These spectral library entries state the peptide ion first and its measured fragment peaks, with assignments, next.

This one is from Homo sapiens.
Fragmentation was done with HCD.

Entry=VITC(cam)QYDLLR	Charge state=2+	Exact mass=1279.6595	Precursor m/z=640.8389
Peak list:
101.071 : 22 imm Q
102.055 : 15
110.072 : 51
112.087 : 10 imm R-NH3
115.087 : 9
119.082 : 13
120.081 : 47
127.087 : 4
129.066 : 4
129.103 : 50
130.087 : 18
133.043 : 8 imm C(cam)
136.076 : 48 imm Y
141.102 : 7
143.118 : 28
144.081 : 17
147.113 : 32
155.081 : 9
156.077 : 12
157.133 : 15
158.093 : 13 y1-NH3
159.092 : 9
169.097 : 11
169.134 : 7
171.113 : 12
173.129 : 8
175.119 : 71 y1
183.113 : 8
183.149 : 7
185.092 : 7
185.129 : 28
185.165 : 94 a2
187.144 : 10
197.128 : 11
198.088 : 4
199.107 : 7
199.181 : 11
200.139 : 17
201.123 : 25
211.144 : 8
212.103 : 4
213.087 : 7
213.160 : 35 b2
215.139 : 12
221.466 : 12
226.119 : 13
227.102 : 8
227.175 : 8
228.134 : 9
229.117 : 13
233.165 : 4
242.151 : 8
244.166 : 12
254.150 : 4
262.085 : 11
268.165 : 7
270.145 : 7
271.177 : 4 y2-NH3
275.207 : 4
284.196 : 13
288.202 : 21 y2
297.156 : 4
298.141 : 4
300.155 : 8
341.219 : 24
401.288 : 20 y3
414.271 : 7
426.199 : 4
438.267 : 12
455.282 : 9
456.280 : 29
472.267 : 11
473.271 : 39
474.286 : 100
483.222 : 9
511.219 : 4
516.315 : 9 y4
596.303 : 7
605.319 : 4
612.326 : 9
622.329 : 11
623.334 : 29
624.303 : 4
679.377 : 24 y5
685.431 : 10
739.444 : 8
765.372 : 7
768.437 : 44
790.411 : 13 y6-NH3
798.366 : 8
807.437 : 33 y6
855.547 : 15
865.466 : 10
878.447 : 4
883.461 : 9
967.466 : 31 y7
996.542 : 7
1051.525 : 9
1068.516 : 81 y8
1181.586 : 4
END
Assignment confidence: 99%

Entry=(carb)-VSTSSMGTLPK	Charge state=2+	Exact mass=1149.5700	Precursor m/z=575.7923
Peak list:
101.071 : 4
104.053 : 4 imm M
110.072 : 34
115.087 : 100 a1
116.071 : 4
120.081 : 16
129.102 : 24 y1-H2O
130.087 : 9 y1-NH3
136.076 : 16
143.082 : 61 b1
143.118 : 5
147.113 : 21 y1
155.081 : 5
159.091 : 8
159.113 : 7
161.093 : 6 int(ST-CO)
167.093 : 4
169.097 : 5
171.077 : 8 int(ST-H2O)
171.112 : 8
175.120 : 10
181.097 : 6
185.092 : 2
187.108 : 6
187.144 : 3 int(TL-CO)
189.087 : 5 int(ST)
193.097 : 4
199.109 : 6
199.181 : 14
201.124 : 4
211.009 : 4
212.103 : 12 b2-H2O
215.139 : 16 int(TL)
219.080 : 2 int(SM)
226.118 : 3
226.155 : 13 y2-H2O
227.175 : 6
230.114 : 7 b2
235.120 : 7
240.098 : 4
240.171 : 2
242.150 : 2
243.134 : 19
244.166 : 71 y2
258.108 : 6
258.140 : 2
270.147 : 3
290.161 : 15
292.138 : 4
294.181 : 4
295.140 : 6
308.172 : 40
313.150 : 13 b3-H2O
333.192 : 5
357.250 : 12 y3
382.171 : 4
400.184 : 5 b4-H2O
405.222 : 4
428.162 : 2
439.732 : 2
442.240 : 5
443.230 : 4
446.170 : 4
462.245 : 17
469.207 : 5
472.223 : 3
486.745 : 5
488.268 : 2
509.287 : 5
515.319 : 16 y5
531.268 : 4
533.313 : 3
547.336 : 17
559.265 : 4
598.230 : 5
616.245 : 5
618.296 : 4
634.253 : 6
646.363 : 15 y6
662.325 : 4
678.355 : 6
683.377 : 4
711.317 : 4
725.344 : 7
729.320 : 5
733.393 : 19 y7
765.382 : 2
796.466 : 5
802.413 : 4 y8-H2O
820.420 : 25 y8
838.434 : 4
909.549 : 5
921.475 : 19 y9
922.454 : 15
923.446 : 5
955.456 : 3
972.480 : 8
975.511 : 4
990.494 : 5 y10-H2O
1008.503 : 35 y10
END
Assignment confidence: 99%

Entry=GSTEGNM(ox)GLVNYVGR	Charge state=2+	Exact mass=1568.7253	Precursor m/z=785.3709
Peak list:
110.071 : 6
129.103 : 7
130.086 : 6
136.076 : 41 imm Y
138.055 : 7
147.113 : 14
159.076 : 10
169.098 : 8
171.113 : 11 int(GL)
173.128 : 12
175.119 : 38 y1
210.088 : 10
210.333 : 7
215.140 : 12
228.098 : 31 b3-H2O
232.141 : 90 y2
237.113 : 7
249.160 : 8
284.199 : 15
285.701 : 7
316.894 : 8
331.208 : 47 y3
339.129 : 11
357.143 : 10 b4-H2O
396.147 : 9
493.167 : 8
494.271 : 39 y4
497.284 : 11
502.517 : 9
503.730 : 7
511.175 : 10
608.314 : 100 y5
609.803 : 7
640.383 : 9
688.590 : 8
707.385 : 91 y6
741.422 : 40
753.867 : 13
775.896 : 10
820.476 : 10 y7
821.366 : 13
854.874 : 8
856.443 : 9
877.490 : 89 y8
932.412 : 8
968.460 : 24
984.515 : 9
1006.456 : 8
1024.501 : 39
1074.579 : 12
1131.589 : 29 y11-CH4SO
1138.563 : 13 y10
1183.611 : 10
1184.653 : 8
1187.550 : 13
1195.586 : 41 y11
1206.530 : 13
1248.550 : 8
1293.545 : 15
END
Assignment confidence: 99%

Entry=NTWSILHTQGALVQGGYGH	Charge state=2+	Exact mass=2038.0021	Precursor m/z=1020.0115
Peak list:
110.072 : 47 imm H
120.081 : 10
129.103 : 9
136.076 : 14 imm Y
138.055 : 9
147.113 : 5
156.077 : 100 y1
159.092 : 39 imm W
167.093 : 4
168.066 : 4
173.129 : 5 int(SI-CO)
175.119 : 7
188.103 : 7 a2
192.958 : 5
195.088 : 8 y2-H2O
201.124 : 4 int(SI)
204.087 : 7
213.098 : 75 y2
216.098 : 21 b2
223.155 : 3 int(LH-CO)
233.165 : 4
242.150 : 3 int(GAL)
251.150 : 6 int(LH)
274.119 : 3 int(WS)
354.141 : 5
369.193 : 6
376.162 : 17 y3
384.167 : 9 b3-H2O
398.203 : 4
402.177 : 12 b3
416.226 : 5
433.184 : 20 y4
463.195 : 3
471.200 : 31 b4-H2O
489.210 : 21 b4
490.205 : 68 y5
566.272 : 7
567.255 : 4
584.284 : 30 b5-H2O
600.254 : 11
601.237 : 32 y6-NH3
602.296 : 8 b5
608.316 : 6
618.264 : 31 y6
653.821 : 4 y13-H2O++
662.824 : 12 y13++
697.368 : 8 b6-H2O
698.357 : 5 b6-NH3
707.385 : 5
715.377 : 7 b6
717.333 : 27 y7
719.367 : 8 y14++
775.909 : 7 y15++
819.423 : 12 y16++
820.472 : 4
824.443 : 7 a7
830.417 : 15 y8
835.437 : 5
852.438 : 23 b7
901.457 : 7 y9
903.954 : 4 y17-NH3++
912.465 : 12 y17++
925.491 : 8 a8
935.479 : 5 b8-H2O
953.487 : 16 b8
955.444 : 15
958.476 : 26 y10
962.990 : 5 y18++
997.015 : 3
1002.495 : 8
1011.005 : 35 precursor-H2O++
1011.504 : 51 precursor-NH3++
1063.531 : 7 b9-H2O
1068.532 : 3
1069.510 : 15 y11-NH3
1081.545 : 13 b9
1086.537 : 10 y11
1120.577 : 4
1138.569 : 7 b10
1169.573 : 7 y12-H2O
1187.582 : 42 y12
1209.604 : 23 b11
1226.107 : 4
1226.608 : 11
1306.631 : 9 y13-H2O
1322.688 : 22 b12
1324.641 : 54 y13
1404.744 : 4
1419.719 : 4 y14-H2O
1421.757 : 28 b13
1437.726 : 31 y14
1532.802 : 3 b14-NH3
1549.816 : 16 b14
1550.814 : 18 y15
1606.840 : 5 b15
1637.844 : 11 y16
1663.856 : 6 b16
1798.938 : 4 a17
1826.926 : 10 b17
1883.945 : 13 b18
END
Assignment confidence: 99%